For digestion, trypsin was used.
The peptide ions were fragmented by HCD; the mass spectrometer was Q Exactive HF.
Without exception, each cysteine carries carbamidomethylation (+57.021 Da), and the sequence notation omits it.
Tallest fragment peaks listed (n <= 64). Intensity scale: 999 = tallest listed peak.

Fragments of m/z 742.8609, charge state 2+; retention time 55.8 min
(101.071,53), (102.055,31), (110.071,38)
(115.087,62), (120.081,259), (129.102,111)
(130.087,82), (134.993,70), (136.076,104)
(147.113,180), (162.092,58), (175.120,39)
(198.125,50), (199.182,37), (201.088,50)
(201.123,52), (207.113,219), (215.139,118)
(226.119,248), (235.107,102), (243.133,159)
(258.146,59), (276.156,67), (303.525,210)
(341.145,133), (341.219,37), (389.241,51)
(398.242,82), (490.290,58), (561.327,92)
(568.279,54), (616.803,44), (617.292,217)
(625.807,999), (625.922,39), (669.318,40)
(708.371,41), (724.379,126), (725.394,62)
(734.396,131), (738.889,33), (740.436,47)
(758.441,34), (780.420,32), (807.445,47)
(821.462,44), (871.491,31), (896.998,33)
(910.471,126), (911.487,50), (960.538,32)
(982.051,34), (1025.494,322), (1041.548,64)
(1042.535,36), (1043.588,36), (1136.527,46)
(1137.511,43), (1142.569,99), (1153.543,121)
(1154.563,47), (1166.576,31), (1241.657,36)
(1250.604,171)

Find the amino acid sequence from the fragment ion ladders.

A neutral mass of 1483.707 Da follows from the precursor at m/z 742.8609 with charge 2+.

y series from the C-terminal end, starting value H2O + H+ (19.018):
y1 147.113: +128.095 = K
y2 276.156: +129.043 = E
y3 389.241: +113.085 = L/I
y4 490.290: +101.049 = T
y5 561.327: +71.037 = A
y6 724.379: +163.052 = Y
y7 910.471: +186.092 = W
y8 1025.494: +115.023 = D
y9 1153.543: +128.049 = Q
y10 1250.604: +97.061 = P
Difference between MH+ and the last y ion: 234.11 = perhaps A + Y, or F + S, or H + P (order unknown)

Putting the steps together: (234.11 Da)PQDWYATLEK. This is not a full sequence. Leu and Ile weigh the same, so both are written L.

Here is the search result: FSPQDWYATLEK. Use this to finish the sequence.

- FS: calculated 234.100, observed 234.11
Calculated mass 1483.698 Da; observed 1483.707 Da.

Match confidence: 0.99
Identified fragments: [(101.07, "imm Q"), (102.06, "imm E"), (120.08, "imm F"), (129.10, "y1-H2O"), (130.09, "y1-NH3"), (136.08, "imm Y"), (147.11, "y1"), (198.13, "int. PQ-CO"), (207.11, "a2"), (215.14, "int. TL"), (226.12, "int. PQ"), (235.11, "b2"), (243.13, "int. LE"), (258.15, "y2-H2O"), (276.16, "y2"), (341.15, "int. PQD"), (389.24, "y3"), (490.29, "y4"), (561.33, "y5"), (568.28, "y9-H2O++"), (616.80, "y10-H2O++"), (617.29, "y10-NH3++"), (625.81, "y10++"), (669.32, "y11++"), (724.38, "y6"), (910.47, "y7"), (1025.49, "y8"), (1136.53, "y9-NH3"), (1153.54, "y9"), (1250.60, "y10")]